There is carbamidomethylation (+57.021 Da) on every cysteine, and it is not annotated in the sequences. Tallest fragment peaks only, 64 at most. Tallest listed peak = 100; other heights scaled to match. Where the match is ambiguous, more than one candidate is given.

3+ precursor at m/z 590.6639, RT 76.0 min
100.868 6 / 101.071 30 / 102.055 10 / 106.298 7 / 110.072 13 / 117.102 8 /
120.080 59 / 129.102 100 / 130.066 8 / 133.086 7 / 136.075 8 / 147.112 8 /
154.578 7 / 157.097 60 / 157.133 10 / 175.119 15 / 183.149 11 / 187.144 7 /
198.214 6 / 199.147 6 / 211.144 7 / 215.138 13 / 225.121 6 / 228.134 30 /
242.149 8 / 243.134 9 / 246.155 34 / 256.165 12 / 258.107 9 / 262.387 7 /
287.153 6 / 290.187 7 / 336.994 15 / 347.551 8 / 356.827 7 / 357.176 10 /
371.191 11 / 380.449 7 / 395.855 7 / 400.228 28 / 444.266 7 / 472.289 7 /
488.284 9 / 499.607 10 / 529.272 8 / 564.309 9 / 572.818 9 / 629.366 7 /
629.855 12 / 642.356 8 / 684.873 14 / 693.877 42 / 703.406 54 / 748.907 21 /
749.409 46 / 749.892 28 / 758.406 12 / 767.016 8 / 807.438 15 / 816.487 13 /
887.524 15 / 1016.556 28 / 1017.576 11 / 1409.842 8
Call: GVVQELQQ[Deamidated]AISKLEAR
Match confidence: very likely
Runners-up: GVVQELQ[Deamidated]QAISKLEAR (long shot)
Mods: deamidation on Q8 | Formula: C76H132N22O26 | Calculated monoisotopic mass: 1768.9683 Da | Cleavages seen: 12 of 15 | Protein: Elongation factor 1-delta (EEF1D, P29692) | Residues: 96-111
Fragment matches (first sequence):
175.119	y1+
246.155	y2+
488.284	y4+
703.406	y6+
816.487	y7+
887.524	y8+
444.266	y8++
1016.556	y9+
572.818	y10++
629.366	y11++
693.877	y12++
807.438	y14++
157.097	b2+
256.165	b3+
564.309	y10-NH3++
684.873	y12-H2O++
748.907	y13-H2O++
749.409	y13-NH3++
129.102	a2+
215.138	internal EL-CO
225.121	internal EL-H2O
228.134	internal VQ
242.149	internal LQ
243.134	internal EL
258.107	internal QE
357.176	internal VQE
371.191	internal QEL
101.071	imm(Q)
102.055	imm(E)

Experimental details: Species sampled: Homo sapiens. The sample: material: ejaculated spermatozoa. Proteolysis was carried out with trypsin. Fragmentation | HCD.